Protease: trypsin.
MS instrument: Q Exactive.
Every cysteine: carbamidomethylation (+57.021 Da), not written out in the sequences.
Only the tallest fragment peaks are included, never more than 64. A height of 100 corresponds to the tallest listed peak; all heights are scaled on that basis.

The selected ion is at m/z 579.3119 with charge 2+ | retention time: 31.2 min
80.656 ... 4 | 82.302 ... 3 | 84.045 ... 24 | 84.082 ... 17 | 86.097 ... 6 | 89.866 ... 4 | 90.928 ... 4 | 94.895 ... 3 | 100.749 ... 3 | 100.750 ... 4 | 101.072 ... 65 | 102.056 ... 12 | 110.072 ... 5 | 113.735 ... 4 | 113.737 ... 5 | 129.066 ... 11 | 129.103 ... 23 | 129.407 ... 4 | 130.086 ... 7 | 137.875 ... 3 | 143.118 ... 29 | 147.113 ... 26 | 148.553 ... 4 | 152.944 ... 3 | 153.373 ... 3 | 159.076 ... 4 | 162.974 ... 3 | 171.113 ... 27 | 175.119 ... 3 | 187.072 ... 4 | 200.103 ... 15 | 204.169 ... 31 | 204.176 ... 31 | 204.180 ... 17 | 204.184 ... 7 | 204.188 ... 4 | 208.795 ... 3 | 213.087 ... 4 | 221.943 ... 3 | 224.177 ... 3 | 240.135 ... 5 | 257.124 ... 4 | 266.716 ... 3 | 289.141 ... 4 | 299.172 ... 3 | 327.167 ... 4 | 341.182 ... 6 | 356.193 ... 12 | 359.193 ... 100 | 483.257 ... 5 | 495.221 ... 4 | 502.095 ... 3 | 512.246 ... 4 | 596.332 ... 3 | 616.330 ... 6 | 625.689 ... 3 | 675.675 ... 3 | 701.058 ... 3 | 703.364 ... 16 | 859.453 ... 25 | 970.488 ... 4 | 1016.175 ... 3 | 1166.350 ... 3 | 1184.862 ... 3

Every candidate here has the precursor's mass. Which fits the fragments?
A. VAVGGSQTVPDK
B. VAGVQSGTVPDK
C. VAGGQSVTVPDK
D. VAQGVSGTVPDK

D

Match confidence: 99%
Peaks accounted for:
imm(Q-NH3): 84.05
imm(K-NH3): 84.08
imm(Q): 101.07
y(1)-H2O: 129.10
y(1)-NH3: 130.09
a(2): 143.12
y(1): 147.11
b(2): 171.11
AQG internal: 257.12
b(3): 299.17
y(3)-H2O: 341.18
b(4): 356.19
y(3): 359.19
y(6): 616.33
y(7): 703.36
y(9): 859.45
y(10)-NH3: 970.49